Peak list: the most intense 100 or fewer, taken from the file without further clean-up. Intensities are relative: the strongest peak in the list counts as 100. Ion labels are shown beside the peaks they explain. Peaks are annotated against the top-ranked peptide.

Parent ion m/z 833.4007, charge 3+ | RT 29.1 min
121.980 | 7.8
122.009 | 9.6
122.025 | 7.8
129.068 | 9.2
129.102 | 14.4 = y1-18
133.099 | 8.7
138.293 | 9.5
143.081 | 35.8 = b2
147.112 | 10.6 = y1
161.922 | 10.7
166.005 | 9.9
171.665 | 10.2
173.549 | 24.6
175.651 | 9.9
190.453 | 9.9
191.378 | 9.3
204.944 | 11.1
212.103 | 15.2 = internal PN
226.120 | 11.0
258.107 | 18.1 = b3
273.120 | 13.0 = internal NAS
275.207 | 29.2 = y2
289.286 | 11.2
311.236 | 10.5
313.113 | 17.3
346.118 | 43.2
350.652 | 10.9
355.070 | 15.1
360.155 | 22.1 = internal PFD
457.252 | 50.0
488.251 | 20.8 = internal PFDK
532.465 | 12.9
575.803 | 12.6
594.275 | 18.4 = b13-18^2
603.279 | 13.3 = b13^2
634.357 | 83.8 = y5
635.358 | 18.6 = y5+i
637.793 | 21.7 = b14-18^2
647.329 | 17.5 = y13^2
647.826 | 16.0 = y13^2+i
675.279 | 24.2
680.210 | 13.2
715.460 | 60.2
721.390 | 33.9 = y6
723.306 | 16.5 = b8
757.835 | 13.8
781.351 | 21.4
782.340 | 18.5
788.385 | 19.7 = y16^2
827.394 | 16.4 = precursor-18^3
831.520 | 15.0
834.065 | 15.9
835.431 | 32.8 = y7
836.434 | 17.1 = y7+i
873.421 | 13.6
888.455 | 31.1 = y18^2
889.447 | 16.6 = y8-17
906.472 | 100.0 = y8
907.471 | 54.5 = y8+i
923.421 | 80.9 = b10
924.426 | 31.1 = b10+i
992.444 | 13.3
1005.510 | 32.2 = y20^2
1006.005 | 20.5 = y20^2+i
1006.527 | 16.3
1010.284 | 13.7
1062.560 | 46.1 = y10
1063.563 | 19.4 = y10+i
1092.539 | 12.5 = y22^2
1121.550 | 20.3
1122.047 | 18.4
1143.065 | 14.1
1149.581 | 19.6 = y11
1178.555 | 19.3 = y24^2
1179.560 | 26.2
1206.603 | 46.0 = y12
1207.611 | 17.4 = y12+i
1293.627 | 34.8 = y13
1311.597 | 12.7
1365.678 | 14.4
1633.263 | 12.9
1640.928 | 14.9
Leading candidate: AADGSSPHSLPNASGSGVANSPFDKK (99%)
PTMs: none | Formula: C105H164N32O39 | Monoisotopic mass: 2497.1833 Da | Explained intensity: 60% | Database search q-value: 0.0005 | Precursor neutral mass: 2497.180 Da

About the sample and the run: Digest: trypsin. Spectrometer: Orbitrap Fusion.